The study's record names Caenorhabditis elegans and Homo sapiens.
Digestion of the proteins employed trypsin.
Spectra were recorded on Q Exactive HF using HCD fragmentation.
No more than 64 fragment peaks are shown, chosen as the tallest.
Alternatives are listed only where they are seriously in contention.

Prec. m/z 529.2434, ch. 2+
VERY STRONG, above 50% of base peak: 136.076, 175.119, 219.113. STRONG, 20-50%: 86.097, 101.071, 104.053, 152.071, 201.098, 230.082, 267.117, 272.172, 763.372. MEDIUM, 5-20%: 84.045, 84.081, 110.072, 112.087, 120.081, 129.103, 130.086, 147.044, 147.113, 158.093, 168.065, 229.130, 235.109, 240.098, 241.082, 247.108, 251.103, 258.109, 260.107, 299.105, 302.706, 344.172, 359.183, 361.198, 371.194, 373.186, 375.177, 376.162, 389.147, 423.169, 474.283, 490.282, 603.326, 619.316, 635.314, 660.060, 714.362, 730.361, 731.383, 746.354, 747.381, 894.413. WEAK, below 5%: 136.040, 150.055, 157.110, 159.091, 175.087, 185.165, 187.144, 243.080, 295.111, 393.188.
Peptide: YMQEIW[Dioxidation]R (weak, 50%); alternatively YM[Dioxidation]QEIWR (very weak, 20%)
Localization is not certain.
Precursor neutral mass: 1056.472 Da
What each peak is, taking the likeliest candidate: [(136.08, "Y immonium"), (175.12, "y1"), (86.10, "L/I immonium"), (267.12, "a2"), (101.07, "Q immonium"), (104.05, "M immonium"), (763.37, "y5"), (84.05, "E-H2O immonium"), (375.18, "y2-H2O"), (635.31, "y4"), (894.41, "y6"), (158.09, "y1-NH3"), (112.09, "R-NH3 immonium"), (746.35, "y5-NH3"), (371.19, "int QEI"), (389.15, "int MQE"), (376.16, "y2-NH3"), (373.19, "y5-H2O^2"), (423.17, "b3"), (159.09, "W immonium"), (393.19, "y2"), (157.11, "y1-H2O"), (295.11, "b2")]